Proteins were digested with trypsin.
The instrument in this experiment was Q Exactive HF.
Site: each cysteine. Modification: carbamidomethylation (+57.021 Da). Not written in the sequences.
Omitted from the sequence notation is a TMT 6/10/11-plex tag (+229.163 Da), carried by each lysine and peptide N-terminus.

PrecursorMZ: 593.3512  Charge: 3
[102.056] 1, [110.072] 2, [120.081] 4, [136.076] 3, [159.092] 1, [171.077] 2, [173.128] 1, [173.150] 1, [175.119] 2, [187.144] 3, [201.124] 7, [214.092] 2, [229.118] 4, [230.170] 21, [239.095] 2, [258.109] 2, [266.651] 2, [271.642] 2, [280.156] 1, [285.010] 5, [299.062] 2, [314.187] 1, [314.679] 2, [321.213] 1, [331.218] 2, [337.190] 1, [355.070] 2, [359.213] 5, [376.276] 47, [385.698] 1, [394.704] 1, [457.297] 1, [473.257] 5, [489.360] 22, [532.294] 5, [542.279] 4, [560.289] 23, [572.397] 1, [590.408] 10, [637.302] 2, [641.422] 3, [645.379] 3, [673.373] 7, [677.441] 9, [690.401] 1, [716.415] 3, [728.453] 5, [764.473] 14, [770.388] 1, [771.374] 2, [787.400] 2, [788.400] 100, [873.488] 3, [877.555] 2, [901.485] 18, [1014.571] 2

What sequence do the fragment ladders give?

Precursor at m/z 593.3512 and 3+, hence neutral mass 1777.032 Da.

The y series is read from the C-terminus and starts from water plus a proton (19.018):
y1 376.276: +357.258 = K(+229.16)
y2 489.360: +113.084 = L/I
y3 590.408: +101.048 = T
y4 677.441: +87.033 = S
y5 764.473: +87.032 = S
y6 877.555: +113.082 = L/I
Step from the last y ion to MH+: 900.48 = a gap, left open

b ladder as read from the N-terminus, with a proton (1.007) as the base:
b1 359.213: +358.206 = E with the terminal +229.16
b2 473.257: +114.044 = N
b3 560.289: +87.032 = S
b4 673.373: +113.084 = L/I
b5 788.400: +115.027 = D
b6 901.485: +113.085 = L/I
b7 1014.571: +113.086 = L/I

The matching peptide is ENSIDILSSTIK; 1777.024 Da is its calculated mass. The ladders do not distinguish L from I.

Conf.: 99%
Fragment matches: imm. E at 102.056; int SI-CO at 173.128; int SI at 201.124; int ID at 229.118; tag ion at 230.170; a1 at 331.218; b1 at 359.213; y1 at 376.276; b2 at 473.257; y2 at 489.360; a3 at 532.294; b3-H2O at 542.279; b3 at 560.289; y3-H2O at 572.397; y3 at 590.408; a4 at 645.379; b4 at 673.373; y4 at 677.441; y5 at 764.473; b5-H2O at 770.388; b5-NH3 at 771.374; b5 at 788.400; a6 at 873.488; y6 at 877.555; b6 at 901.485; b7 at 1014.571